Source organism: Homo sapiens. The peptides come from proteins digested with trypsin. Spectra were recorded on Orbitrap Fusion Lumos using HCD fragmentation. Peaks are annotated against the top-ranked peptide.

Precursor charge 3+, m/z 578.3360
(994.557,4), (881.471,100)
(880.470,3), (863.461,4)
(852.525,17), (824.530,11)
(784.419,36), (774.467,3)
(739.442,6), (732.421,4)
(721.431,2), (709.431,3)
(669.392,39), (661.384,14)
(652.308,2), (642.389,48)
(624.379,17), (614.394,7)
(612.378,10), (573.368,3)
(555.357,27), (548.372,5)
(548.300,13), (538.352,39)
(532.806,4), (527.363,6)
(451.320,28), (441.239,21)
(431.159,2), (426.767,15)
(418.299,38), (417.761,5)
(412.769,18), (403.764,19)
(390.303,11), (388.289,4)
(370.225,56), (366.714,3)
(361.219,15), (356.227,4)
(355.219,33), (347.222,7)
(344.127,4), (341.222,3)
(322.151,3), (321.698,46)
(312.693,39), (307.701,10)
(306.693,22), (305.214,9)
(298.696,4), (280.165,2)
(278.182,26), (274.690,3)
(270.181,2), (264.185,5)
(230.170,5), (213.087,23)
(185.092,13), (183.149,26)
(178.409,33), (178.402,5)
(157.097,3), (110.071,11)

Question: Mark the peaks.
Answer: {"imm(H)": 110.071, "SP-CO internal": 157.097, "SP internal": 185.092, "PD internal": 213.087, "b2²⁺": 278.182, "whole tag": 305.214, "b3-H2O²⁺": 312.693, "b3²⁺": 321.698, "HSP internal": 322.151, "PDM internal": 344.127, "b4-H2O²⁺": 361.219, "b4²⁺": 370.225, "a1": 390.303, "b5-H2O²⁺": 417.761, "b1": 418.299, "b5²⁺": 426.767, "PDMS internal": 431.159, "y5²⁺": 441.239, "y1": 451.320, "a2": 527.363, "b7²⁺": 532.806, "y2": 538.352, "b2": 555.357, "a3": 614.394, "b3-H2O": 624.379, "b3": 642.389, "y3": 669.392, "b4-H2O": 721.431, "b4": 739.442, "y4": 784.419, "a5": 824.530, "b5": 852.525, "y5-H2O": 863.461, "y5": 881.471, "y6": 994.557}

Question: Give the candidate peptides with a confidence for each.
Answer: [TMTpro]-IHSPIPDMSK[TMTpro]
Match probability: 0.99

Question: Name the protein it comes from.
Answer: Zinc finger CCHC domain-containing protein 8 (ZCCHC8, Q6NZY4), residues 656 to 665.

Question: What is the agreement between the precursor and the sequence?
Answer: The error is +1.3 ppm relative to the theoretical m/z of 578.3352.

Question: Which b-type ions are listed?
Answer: b1, b2, b3, b4, b5 and b7.

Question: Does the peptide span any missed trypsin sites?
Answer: None were missed.